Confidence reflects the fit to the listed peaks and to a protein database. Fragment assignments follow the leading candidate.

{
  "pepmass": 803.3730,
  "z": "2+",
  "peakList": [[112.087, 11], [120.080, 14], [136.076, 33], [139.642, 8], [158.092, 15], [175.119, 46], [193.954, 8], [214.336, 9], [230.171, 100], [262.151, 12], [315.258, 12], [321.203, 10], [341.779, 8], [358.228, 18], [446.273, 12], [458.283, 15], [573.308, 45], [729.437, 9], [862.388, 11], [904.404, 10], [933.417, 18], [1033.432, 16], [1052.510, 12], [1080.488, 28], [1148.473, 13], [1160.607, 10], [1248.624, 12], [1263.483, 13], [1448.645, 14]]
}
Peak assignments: 230.171 = tag ion, 175.119 = y1+, 573.308 = b3+, 136.076 = Y immonium, 1080.488 = b7+, 933.417 = b6+, 1033.432 = y8+, 158.092 = y1-NH3+, 458.283 = b2+, 120.080 = F immonium, 1263.483 = y10+, 1148.473 = y9+, 315.258 = a1+, 262.151 = y2+, 862.388 = b5+, 112.087 = R-NH3 immonium, 904.404 = y7+
Suggested sequence: (+229.16)-LDDEC(+57.02)AFYTSR, probability 99%
Elemental formula: C66[13C]4H105N16[15N]O24S | Precursor error: -1.8 ppm | Cleavages seen: 9 of 10 | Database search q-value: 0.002 | Protein match: Tastin (TROAP, Q12815) | Protein's organism: Homo sapiens | Precursor neutral mass: 1604.731 Da | Order taken from the database: Y8-T9

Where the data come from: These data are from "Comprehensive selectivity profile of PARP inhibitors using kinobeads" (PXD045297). Derived from Homo sapiens. Sample conditions: material: lysate mix of HEK293, K-562, HepG2 cells and placenta; method: kinobeads pull-down, TMT labelled. The proteins underwent trypsin digestion.